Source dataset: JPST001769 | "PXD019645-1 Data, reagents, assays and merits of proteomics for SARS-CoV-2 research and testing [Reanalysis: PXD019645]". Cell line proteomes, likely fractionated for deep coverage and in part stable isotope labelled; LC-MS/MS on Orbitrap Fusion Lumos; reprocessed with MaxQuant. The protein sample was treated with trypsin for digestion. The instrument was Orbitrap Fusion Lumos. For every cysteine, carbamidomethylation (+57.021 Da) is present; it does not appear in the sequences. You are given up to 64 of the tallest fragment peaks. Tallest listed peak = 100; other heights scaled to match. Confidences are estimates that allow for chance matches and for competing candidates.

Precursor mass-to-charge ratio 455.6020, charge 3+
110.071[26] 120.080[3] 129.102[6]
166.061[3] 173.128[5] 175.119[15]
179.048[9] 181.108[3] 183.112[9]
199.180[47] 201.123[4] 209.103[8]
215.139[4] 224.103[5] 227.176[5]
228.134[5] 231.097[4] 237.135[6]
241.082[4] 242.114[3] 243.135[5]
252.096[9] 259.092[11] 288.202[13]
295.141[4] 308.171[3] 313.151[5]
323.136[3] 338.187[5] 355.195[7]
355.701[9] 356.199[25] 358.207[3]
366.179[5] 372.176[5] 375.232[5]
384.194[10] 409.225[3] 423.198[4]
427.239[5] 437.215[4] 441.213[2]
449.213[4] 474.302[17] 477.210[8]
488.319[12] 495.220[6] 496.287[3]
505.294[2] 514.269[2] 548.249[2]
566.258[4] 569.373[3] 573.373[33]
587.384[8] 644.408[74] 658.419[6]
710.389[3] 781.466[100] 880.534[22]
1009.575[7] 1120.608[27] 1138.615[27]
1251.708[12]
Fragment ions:
y1 +R 175.119
y3 +TV 375.232
y4 +V 474.302
y5 +V 573.373
y6 +A 644.408
y7 +H 781.466
y8 +V 880.534
y9 +E 1009.575
y9++ 505.294
y10 +E 1138.615
y11 +I 1251.708
b2 +LI 227.176
y3-NH3 358.207
y9-H2O++ 496.287
y10-H2O 1120.608
a2 199.180
int VT-CO 173.128
int HA-CO 181.108
int VT-H2O 183.112
int VT 201.123
int HA 209.103
int IE-CO 215.139
int EE-CO 231.097
int VH 237.135
int EE-H2O 241.082
int IE 243.135
int EE 259.092
int VHA 308.171
int EVH 366.179
int IEE 372.176
int EVHA 437.215
int EEVH 495.220
H immonium 110.071
Best match: LIEEVHAVVTVR
Assignment confidence: 0.99
PTMs: none
Formula: C61H105N17O18
Calculated mass: 1363.7823 Da
Explained intensity: 73%
Order not shown by the fragments: T10-V11